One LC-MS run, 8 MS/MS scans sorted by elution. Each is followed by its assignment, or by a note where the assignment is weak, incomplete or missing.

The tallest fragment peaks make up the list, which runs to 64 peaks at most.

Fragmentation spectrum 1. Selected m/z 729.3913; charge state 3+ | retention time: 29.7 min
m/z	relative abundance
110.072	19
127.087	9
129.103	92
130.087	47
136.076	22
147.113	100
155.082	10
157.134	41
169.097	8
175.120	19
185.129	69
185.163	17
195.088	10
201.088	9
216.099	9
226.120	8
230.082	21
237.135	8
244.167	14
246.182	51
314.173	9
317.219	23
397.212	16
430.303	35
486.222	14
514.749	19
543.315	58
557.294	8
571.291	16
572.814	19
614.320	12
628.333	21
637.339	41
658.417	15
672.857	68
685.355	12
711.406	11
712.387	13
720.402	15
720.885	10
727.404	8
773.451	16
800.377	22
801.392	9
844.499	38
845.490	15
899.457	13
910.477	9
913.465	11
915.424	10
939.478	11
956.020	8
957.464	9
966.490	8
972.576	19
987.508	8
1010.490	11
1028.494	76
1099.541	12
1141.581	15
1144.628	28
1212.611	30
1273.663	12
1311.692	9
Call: VIPGPGDKPM(+15.99)IVVNYKGEEK - less likely or VIPGP(+15.99)GDKPMIVVNYKGEEK - less likely
Fragment assignments, assuming the first:
147.113 → y1+
129.103 → y1-H2O+
130.087 → y1-NH3+
136.076 → imm Y
185.163 → a2+
910.477 → y16++
987.508 → y18++
956.020 → b18++
966.490 → y8+

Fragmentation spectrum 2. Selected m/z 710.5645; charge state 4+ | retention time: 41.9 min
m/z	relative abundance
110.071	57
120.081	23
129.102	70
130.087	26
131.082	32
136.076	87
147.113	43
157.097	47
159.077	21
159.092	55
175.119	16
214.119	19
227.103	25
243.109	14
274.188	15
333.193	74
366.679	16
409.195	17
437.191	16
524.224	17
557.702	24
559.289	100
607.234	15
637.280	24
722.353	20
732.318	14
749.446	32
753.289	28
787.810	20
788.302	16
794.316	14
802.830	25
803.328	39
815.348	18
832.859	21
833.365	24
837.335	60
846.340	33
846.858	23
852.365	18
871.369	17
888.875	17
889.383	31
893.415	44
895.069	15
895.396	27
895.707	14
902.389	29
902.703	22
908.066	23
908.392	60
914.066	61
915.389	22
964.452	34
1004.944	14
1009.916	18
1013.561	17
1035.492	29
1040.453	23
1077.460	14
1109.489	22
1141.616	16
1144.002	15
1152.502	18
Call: VGGANHSHATQDLYDSIAAGNYPEWK plus a calcium ion in place of two protons (+37.947 Da), site not determined - highly likely
Fragment assignments:
559.289 → y4+
136.076 → imm Y
333.193 → y2+
129.102 → a2+
914.066 → y25+++
837.335 → b16-H2O++
110.071 → imm H
159.092 → imm W
157.097 → b2+
893.415 → y7+
147.113 → y1+
803.328 → b15++ isotope
964.452 → y8+
846.340 → b16++
1035.492 → y9+
130.087 → y1-NH3+
227.103 → internal PE
802.830 → b15++
833.365 → y14++ isotope
1040.453 → y18++
832.859 → y14++
722.353 → y5+
214.119 → b3+
852.365 → y22+++
1152.502 → y20++
794.316 → b15-NH3++
1004.944 → y17++
243.109 → internal GAN

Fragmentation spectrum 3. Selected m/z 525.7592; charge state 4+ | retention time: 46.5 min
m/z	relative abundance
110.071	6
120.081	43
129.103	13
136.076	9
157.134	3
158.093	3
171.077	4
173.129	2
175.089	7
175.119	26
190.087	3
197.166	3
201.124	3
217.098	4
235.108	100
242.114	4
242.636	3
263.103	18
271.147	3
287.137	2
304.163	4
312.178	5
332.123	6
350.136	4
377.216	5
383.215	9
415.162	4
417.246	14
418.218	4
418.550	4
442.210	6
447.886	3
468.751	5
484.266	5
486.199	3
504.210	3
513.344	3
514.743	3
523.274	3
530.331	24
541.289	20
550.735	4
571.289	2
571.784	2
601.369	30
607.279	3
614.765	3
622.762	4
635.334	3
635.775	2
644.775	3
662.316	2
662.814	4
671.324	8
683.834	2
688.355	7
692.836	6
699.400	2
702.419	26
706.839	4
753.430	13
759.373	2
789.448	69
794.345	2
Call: KLASLADLYVNDAFGTAHR, carrying a calcium ion in place of two protons (+37.947 Da) at an undetermined site - highly likely
Fragment assignments:
120.081 → imm F
175.119 → y1+
541.289 → y5+
136.076 → imm Y
383.215 → y3+
671.324 → b12++
688.355 → y6+
110.071 → imm H
312.178 → y2+
484.266 → y4+
706.839 → b13++
662.814 → b12-NH3++
644.775 → y11++
271.147 → y5++
523.274 → y5-H2O+
158.093 → y1-NH3+
242.636 → y4++
513.344 → b5+
699.400 → b7+
794.345 → y14++
635.775 → y11-H2O++
662.316 → b12-H2O++

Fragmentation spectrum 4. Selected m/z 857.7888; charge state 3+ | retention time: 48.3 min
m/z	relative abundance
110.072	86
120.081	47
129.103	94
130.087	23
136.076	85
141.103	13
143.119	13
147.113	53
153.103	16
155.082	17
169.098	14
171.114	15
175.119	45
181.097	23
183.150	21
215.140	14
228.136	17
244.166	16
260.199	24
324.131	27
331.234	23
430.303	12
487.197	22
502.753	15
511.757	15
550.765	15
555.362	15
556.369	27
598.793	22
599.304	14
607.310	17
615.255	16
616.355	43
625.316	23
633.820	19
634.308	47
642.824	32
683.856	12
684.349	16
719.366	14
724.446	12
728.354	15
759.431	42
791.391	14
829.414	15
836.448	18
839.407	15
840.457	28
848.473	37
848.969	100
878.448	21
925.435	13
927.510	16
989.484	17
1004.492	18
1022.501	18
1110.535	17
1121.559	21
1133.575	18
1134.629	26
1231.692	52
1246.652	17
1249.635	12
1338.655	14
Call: RFGWIVPAYTM(+15.99)PPNAQHVTVLR as its M+2 isotope - more likely than not
Fragment assignments:
110.072 → imm H
136.076 → imm Y
1231.692 → y11+
120.081 → imm F
175.119 → y1+
616.355 → y11++
759.431 → b6+
1134.629 → y10+
1133.575 → y20++
927.510 → b8+
1338.655 → b11+
724.446 → y6+

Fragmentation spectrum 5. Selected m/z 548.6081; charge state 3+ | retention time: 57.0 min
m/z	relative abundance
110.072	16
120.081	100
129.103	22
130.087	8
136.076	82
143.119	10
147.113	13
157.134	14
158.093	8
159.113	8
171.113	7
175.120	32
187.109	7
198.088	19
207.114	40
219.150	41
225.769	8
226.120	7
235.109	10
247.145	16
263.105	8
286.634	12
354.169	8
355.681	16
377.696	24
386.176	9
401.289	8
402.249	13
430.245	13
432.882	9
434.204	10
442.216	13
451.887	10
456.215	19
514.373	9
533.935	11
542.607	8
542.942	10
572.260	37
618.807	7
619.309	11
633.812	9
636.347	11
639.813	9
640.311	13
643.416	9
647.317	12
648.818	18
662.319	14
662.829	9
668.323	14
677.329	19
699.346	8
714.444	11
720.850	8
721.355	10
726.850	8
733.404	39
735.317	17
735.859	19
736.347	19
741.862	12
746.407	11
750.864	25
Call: VFTPSVIEPSFGIGR plus a calcium ion in place of two protons (+37.947 Da), site not determined - about even
Fragment assignments:
120.081 → imm F
219.150 → a2+
733.404 → y7+
175.120 → y1+
648.818 → y12++
247.145 → b2+
640.311 → y12-NH3++
402.249 → y4+
636.347 → y6+
542.942 → precursor-NH3+++
639.813 → y12-H2O++
432.882 → y12+++
542.607 → precursor-H2O+++
699.346 → y13++
158.093 → y1-NH3+

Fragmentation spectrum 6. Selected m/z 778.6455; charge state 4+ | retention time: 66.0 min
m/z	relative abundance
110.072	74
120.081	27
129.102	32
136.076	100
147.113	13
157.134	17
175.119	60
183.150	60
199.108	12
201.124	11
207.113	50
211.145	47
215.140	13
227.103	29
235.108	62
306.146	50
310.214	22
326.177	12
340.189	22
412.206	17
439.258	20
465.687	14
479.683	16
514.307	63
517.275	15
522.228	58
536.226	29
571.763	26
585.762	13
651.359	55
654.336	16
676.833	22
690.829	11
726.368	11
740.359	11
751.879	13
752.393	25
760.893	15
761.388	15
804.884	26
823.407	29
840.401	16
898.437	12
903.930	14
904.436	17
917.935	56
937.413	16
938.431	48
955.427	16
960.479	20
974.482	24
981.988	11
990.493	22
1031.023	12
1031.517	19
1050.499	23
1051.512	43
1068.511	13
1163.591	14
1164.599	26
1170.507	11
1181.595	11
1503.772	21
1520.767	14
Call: YAAISQDNGLVPIVEPEILLDGDHPIER plus a potassium ion in place of a proton (+37.956 Da), site not determined - about even
Fragment assignments:
136.076 → imm Y
110.072 → imm H
514.307 → y4+
235.108 → b2+
175.119 → y1+
183.150 → internal PI-CO
651.359 → y5+
207.113 → a2+
306.146 → b3+
938.431 → y8+
211.145 → internal PI
1051.512 → y9+
823.407 → y7+
227.103 → internal EP
1164.599 → y10+
752.393 → y13++
310.214 → internal LVP
1503.772 → y13+
439.258 → internal PIVE
412.206 → y7++
199.108 → internal EP-CO
898.437 → y24+++
326.177 → y5++
1170.507 → b11+
201.124 → internal IS

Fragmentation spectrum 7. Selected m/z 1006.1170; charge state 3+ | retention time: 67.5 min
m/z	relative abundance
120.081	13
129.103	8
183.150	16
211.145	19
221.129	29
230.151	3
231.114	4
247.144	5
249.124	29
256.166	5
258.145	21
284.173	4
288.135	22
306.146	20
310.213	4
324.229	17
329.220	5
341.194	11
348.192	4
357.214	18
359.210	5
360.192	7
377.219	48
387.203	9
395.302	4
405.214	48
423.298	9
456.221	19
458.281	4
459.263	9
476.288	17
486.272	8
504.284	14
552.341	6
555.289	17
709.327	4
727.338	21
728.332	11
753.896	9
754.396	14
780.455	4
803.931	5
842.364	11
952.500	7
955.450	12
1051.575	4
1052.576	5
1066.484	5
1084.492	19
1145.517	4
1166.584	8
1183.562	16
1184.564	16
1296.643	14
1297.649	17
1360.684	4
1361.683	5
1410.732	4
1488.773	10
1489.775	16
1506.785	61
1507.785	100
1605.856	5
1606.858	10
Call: unidentified

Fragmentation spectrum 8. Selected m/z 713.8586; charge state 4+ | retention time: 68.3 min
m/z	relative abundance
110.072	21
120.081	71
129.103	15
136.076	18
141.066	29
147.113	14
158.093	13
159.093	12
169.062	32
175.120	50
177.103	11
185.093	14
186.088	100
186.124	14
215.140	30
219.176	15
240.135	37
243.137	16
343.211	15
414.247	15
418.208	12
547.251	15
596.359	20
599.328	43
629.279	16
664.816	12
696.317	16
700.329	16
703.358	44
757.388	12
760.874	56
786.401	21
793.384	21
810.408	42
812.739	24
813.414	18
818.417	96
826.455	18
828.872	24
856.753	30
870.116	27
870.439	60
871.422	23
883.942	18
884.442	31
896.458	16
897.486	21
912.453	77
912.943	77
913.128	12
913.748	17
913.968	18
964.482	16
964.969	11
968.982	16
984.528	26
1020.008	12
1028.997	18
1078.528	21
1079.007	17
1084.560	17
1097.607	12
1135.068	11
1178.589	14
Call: ANVDPSLVEEVFFGNVLSANLGQAPAR, carrying a potassium ion in place of a proton (+37.956 Da) at an undetermined site - highly likely
Fragment assignments:
186.088 → b2+
120.081 → imm F
175.120 → y1+
599.328 → y6+
240.135 → internal APA
169.062 → b2-NH3+
984.528 → y10+
897.486 → y9+
1078.528 → y20++
826.455 → y8+
1028.997 → y19++
964.482 → y18++
343.211 → y3+
414.247 → y4+
1178.589 → y22++
158.093 → a2+
1097.607 → y11+
418.208 → internal FGNV
1135.068 → y21++

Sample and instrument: The proteins had been digested by trypsin. Fragmentation mode: HCD.